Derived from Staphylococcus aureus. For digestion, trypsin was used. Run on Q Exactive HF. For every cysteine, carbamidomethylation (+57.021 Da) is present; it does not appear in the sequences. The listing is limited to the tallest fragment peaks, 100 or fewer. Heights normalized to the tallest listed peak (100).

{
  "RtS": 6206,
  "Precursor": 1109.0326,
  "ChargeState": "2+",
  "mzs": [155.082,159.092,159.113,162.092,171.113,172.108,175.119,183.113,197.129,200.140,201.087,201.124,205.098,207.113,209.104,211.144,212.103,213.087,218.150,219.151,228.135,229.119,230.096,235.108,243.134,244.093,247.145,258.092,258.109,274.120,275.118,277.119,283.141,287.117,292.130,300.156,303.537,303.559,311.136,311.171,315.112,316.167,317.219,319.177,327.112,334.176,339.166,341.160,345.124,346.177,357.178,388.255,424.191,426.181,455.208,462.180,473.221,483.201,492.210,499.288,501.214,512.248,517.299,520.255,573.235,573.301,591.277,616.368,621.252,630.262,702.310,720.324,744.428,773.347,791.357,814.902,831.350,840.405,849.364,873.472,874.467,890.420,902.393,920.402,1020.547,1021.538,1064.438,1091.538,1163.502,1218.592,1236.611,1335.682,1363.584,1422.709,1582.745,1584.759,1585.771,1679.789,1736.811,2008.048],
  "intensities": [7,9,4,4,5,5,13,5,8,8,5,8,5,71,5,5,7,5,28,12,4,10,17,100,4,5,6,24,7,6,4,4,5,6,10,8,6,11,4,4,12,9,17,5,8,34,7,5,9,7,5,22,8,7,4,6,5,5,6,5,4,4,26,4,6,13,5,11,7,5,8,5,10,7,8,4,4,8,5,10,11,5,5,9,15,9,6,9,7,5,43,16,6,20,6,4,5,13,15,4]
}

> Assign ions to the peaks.
155.082 -> GP internal | 171.113 -> AV internal | 200.140 -> y2-H2O+ | 201.087 -> EA internal | 201.124 -> y2-NH3+ | 205.098 -> FG internal | 207.113 -> a2+ | 218.150 -> y2+ | 219.151 -> FV-CO internal | 228.135 -> QV internal | 229.119 -> VE internal | 230.096 -> PC-CO internal | 235.108 -> b2+ | 247.145 -> FV internal | 258.092 -> PC internal | 258.109 -> EQ internal | 277.119 -> FE internal | 300.156 -> VEA internal | 315.112 -> GPC internal | 316.167 -> b3-H2O+ | 317.219 -> y3+ | 327.112 -> PCS-H2O internal | 334.176 -> b3+ | 339.166 -> EQV-H2O internal | 345.124 -> PCS internal | 357.178 -> EQV internal | 388.255 -> y4+ | 462.180 -> FGPC internal | 492.210 -> SFEQ internal | 499.288 -> y5-H2O+ | 517.299 -> y5+ | 520.255 -> b5-H2O+ | 573.235 -> PCSVE internal | 616.368 -> y6+ | 744.428 -> y7+ | 840.405 -> y15++ | 873.472 -> y8+ | 1020.547 -> y9+ | 1218.592 -> y11-H2O+ | 1236.611 -> y11+ | 1335.682 -> y12+ | 1422.709 -> y13+ | 1582.745 -> y14+ | 1679.789 -> y15+ | 1736.811 -> y16+

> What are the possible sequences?
#1 SFVFGPCSVESFEQVEAVAK - near certain

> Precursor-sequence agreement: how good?
Using the theoretical m/z of 1109.0303, one obtains an error of +2.1 ppm.

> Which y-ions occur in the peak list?
y2, y3, y4, y5, y6, y7, y8, y9, y11, y12, y13, y14, y15 and y16.